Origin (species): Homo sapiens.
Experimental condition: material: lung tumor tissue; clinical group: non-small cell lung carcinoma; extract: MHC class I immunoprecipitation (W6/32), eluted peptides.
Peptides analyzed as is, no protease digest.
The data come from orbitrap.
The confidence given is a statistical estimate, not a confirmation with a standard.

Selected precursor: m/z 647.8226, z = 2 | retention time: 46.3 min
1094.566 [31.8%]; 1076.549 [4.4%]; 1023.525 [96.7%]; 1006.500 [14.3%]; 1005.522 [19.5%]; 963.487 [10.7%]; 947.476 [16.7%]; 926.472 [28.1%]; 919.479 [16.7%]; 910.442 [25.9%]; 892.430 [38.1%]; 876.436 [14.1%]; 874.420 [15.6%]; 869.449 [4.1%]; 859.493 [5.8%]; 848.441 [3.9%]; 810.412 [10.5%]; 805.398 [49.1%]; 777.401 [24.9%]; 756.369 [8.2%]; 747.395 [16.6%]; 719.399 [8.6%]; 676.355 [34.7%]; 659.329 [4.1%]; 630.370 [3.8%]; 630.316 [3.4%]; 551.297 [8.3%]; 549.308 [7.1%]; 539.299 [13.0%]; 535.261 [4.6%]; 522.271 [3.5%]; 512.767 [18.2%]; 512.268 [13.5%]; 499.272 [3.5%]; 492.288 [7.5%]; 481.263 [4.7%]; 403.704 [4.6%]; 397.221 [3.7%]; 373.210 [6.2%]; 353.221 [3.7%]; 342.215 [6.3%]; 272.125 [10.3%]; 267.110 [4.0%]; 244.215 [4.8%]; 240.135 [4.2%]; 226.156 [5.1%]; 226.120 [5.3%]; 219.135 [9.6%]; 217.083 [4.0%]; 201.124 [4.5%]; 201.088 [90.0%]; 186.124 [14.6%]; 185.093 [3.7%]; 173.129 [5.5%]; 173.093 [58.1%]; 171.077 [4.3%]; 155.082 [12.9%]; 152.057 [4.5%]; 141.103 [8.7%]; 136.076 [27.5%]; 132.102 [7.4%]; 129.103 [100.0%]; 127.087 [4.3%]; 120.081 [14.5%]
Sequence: AEAPGIRDHESL, probability 0.99
PTMs: none; Formula: C54H87N17O20; Theoretical neutral mass: 1293.6313 Da; Precursor mass error: -0.5 ppm; Share of listed intensity explained: 51%; Cleavages seen: 9 of 11; From protein: Hepatoma-derived growth factor (HDGF, P51858); Organism: Homo sapiens; Stretches of unproven order: A1-E2, R7-D8
Fragment annotation: 132.102: y1; 219.135: y2; 756.369: y6; 869.449: y7; 926.472: y8; 1023.525: y9; 512.268: y9++; 1094.566: y10; 201.088: b2; 272.125: b3; 810.412: b8; 947.476: b9; 201.124: y2-H2O; 1005.522: y9-H2O; 1006.500: y9-NH3; 1076.549: y10-H2O; 173.093: a2; 919.479: a9; 127.087: int(PG-CO); 155.082: int(PG); 217.083: int(ES); 226.120: int(APG); 267.110: int(HE); 539.299: int(PGIRD); 676.355: int(PGIRDH)